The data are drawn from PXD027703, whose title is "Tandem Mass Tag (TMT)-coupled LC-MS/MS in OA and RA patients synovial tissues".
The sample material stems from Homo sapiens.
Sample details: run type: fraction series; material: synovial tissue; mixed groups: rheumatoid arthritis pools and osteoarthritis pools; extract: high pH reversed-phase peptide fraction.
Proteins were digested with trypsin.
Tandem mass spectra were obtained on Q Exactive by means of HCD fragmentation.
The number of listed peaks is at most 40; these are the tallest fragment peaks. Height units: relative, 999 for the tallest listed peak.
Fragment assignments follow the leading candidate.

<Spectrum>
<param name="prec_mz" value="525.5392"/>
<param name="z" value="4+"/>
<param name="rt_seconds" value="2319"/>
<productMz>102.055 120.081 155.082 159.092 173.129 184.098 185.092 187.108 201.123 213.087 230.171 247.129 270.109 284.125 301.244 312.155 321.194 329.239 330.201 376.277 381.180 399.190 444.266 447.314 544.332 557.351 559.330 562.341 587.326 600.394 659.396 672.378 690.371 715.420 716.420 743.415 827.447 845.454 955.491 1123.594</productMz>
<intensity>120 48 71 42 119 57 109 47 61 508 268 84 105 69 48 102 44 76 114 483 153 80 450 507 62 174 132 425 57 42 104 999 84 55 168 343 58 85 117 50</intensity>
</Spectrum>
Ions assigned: {"E immonium": 102.055, "int GP": 155.082, "int SI-CO": 173.129, "int PD-CO": 185.092, "int VS": 187.108, "int SI": 201.123, "int PD": 213.087, "tag ion": 230.171, "int GPD": 270.109, "int DAP": 284.125, "a1": 301.244, "int PDV": 312.155, "y4-H2O++": 321.194, "b1": 329.239, "y4++": 330.201, "y1": 376.277, "int PDVS": 399.190, "b2": 444.266, "y2": 447.314, "y3-H2O": 544.332, "b3": 557.351, "y3": 562.341, "y4": 659.396, "b4": 672.378, "a5": 715.420, "y5": 716.420, "b5": 743.415, "y6-H2O": 827.447, "y6": 845.454, "b7": 955.491, "b9-H2O": 1123.594}
Top candidate: [TMT6plex]-VDIDAPDVSIEGPDAK[TMT6plex]
Confidence: 0.99
Modifications: a TMT 6/10/11-plex tag on the N-terminus and a TMT 6/10/11-plex tag on K16
Monoisotopic mass: 2098.1200 Da
Matched intensity: 90%
Cleavages seen: 12 of 15
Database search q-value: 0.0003
Protein match: Neuroblast differentiation-associated protein AHNAK (AHNAK, Q09666)
Protein positions: 4352-4367
Organism: Homo sapiens
Neutral mass: 2098.128 Da
Order not shown by the fragments: P6-D7, V8-I10